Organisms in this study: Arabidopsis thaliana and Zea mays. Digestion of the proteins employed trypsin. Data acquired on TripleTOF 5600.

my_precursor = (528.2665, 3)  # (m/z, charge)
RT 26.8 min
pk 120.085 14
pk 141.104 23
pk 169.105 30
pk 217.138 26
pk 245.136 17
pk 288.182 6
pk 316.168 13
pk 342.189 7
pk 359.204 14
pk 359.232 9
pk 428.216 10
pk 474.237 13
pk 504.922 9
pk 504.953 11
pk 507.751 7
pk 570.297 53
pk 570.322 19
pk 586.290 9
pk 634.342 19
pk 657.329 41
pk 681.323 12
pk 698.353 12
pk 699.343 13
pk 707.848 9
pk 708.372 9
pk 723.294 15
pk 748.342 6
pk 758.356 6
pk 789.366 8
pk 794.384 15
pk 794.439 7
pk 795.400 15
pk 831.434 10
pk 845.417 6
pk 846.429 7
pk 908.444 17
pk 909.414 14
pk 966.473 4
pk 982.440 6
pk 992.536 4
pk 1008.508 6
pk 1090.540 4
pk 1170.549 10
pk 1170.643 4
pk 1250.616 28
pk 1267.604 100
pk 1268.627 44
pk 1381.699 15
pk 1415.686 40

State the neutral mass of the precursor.
The value is 1581.778 Da, the product of (m/z − 1.00728) and 3.

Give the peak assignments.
{"a2": 141.104, "a3": 288.182, "b3": 316.168, "y3-NH3": 342.189, "y3": 359.204, "int PYVN": 474.237, "y5": 570.297, "y6": 657.329, "y12-NH3++": 699.343, "y12++": 707.848, "b7": 789.366, "y7": 794.384, "y7 isotope": 795.400, "y8": 908.444, "b8-NH3": 909.414, "y10": 1170.549, "y11-NH3": 1250.616, "y11": 1267.604, "y11 isotope": 1268.627}

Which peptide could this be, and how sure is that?
APFPYVNHSPNPSR
Confidence in the match: near certain